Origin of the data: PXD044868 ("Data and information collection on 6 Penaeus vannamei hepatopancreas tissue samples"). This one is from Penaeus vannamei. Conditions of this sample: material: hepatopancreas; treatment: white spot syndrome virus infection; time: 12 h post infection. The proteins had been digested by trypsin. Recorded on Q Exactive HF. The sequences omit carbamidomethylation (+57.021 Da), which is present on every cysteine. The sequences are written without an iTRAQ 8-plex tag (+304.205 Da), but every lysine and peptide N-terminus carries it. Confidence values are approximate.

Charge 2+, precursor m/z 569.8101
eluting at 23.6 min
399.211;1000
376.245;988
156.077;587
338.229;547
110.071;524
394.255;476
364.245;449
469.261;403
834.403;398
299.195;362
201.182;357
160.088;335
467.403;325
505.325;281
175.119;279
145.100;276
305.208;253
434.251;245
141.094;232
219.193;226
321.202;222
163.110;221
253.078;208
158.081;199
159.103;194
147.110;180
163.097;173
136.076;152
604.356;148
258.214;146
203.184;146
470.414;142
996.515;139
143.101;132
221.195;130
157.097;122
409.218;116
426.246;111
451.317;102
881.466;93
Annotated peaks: 175.119 = y_1 +R, 426.246 = y_4 +PPG, 409.218 = y_4-NH3, 364.245 = a_1
ID: SSFSPPGR, probability 0.65
Measured neutral mass: 1137.606 Da